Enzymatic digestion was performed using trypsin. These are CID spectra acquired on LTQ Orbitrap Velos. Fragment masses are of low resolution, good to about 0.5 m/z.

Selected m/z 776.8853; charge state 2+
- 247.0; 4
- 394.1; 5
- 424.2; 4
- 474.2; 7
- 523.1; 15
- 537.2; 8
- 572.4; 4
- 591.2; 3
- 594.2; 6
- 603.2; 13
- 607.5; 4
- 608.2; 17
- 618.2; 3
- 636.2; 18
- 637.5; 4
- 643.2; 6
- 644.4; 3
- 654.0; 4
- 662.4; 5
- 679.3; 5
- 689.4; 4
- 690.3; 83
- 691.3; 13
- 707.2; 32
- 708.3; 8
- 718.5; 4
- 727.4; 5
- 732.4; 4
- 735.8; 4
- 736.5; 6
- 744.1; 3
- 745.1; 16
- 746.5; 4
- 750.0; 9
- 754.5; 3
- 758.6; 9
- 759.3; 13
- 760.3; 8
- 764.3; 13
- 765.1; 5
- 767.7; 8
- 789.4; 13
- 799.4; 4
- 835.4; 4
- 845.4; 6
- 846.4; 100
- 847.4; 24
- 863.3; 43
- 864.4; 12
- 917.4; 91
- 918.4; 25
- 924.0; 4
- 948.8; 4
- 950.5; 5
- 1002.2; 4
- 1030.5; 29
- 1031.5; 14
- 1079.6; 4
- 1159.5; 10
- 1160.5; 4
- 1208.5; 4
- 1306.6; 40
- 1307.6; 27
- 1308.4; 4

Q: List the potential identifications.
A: {"VM[+15.9949]FEIAGVSEEVAR": "99%"}

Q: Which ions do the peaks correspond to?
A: y_4 474.2 | y_5 +E 603.2 | y_6 +S 690.3 | y_7 +V 789.4 | y_8 +G 846.4 | y_9 +A 917.4 | y_10 +I 1030.5 | y_11 +E 1159.5 | y_12 +F 1306.6 | y_13(2+) +M[+15.9949] 727.4 | b_2 +VM[+15.9949] 247.0 | b_3 +F 394.1 | b_4 +E 523.1 | b_5 +I 636.2 | b_6 +A 707.2 | b_7 +G 764.3 | b_8 +V 863.3 | b_9 +S 950.5 | b_11 +EE 1208.5 | b_12 +V 1307.6 | b_5-H2O 618.2 | b_6-H2O 689.4 | b_8-H2O 845.4 | a_5 608.2 | a_6 679.3 | a_8 835.4 | precursor-H2O(2+) 767.7 | y_6 M+1 691.3 | b_6 M+1 708.3 | b_7 M+1 765.1 | y_8 M+1 847.4 | b_8 M+1 864.4 | y_9 M+1 918.4 | y_10 M+1 1031.5 | y_11 M+1 1160.5 | b_12 M+1 1308.4

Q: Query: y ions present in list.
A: y4, y5, y6, y7, y8, y9, y10, y11, y12 and y13.

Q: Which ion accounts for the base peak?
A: The identity of the m/z 846.4 peak is y_8: the last 8 residues (GVSEEVAR), charge 1+.